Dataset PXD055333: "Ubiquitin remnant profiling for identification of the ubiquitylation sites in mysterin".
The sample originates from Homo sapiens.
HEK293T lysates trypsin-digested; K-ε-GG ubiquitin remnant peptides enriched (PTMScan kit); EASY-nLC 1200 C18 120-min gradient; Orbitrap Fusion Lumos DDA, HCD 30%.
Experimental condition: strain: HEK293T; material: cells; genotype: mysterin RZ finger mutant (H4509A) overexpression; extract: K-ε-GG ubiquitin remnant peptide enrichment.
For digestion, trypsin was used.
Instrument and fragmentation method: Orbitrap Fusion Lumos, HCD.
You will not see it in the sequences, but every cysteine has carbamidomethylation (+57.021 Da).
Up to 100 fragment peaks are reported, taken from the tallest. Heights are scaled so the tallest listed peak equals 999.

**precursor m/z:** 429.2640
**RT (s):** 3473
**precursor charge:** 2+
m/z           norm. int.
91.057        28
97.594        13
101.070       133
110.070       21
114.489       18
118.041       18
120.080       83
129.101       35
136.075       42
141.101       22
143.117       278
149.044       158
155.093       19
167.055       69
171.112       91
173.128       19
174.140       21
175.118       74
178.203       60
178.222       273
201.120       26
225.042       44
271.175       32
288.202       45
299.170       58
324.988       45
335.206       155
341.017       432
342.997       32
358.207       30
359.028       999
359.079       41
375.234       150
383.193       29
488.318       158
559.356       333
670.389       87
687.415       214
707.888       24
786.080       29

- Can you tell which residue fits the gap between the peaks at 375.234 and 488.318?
  The step is 113.084; leucine or isoleucine (L/I) has residue mass 113.084 and matches it.

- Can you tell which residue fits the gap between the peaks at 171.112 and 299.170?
  It works out to 128.058, which fits glutamine (Q) (residue mass 128.059).

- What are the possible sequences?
  GLQALSLR
Match probability: 0.99
Next best: none found

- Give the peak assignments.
  101.070 is Imm-Q | 143.117 is a2 | 171.112 is b2 | 175.118 is y1 | 271.175 is a3 | 288.202 is y2 | 299.170 is b3 | 335.206 is y6-H2O++ | 358.207 is y3-NH3 | 375.234 is y3 | 488.318 is y4 | 559.356 is y5 | 670.389 is y6-NH3 | 687.415 is y6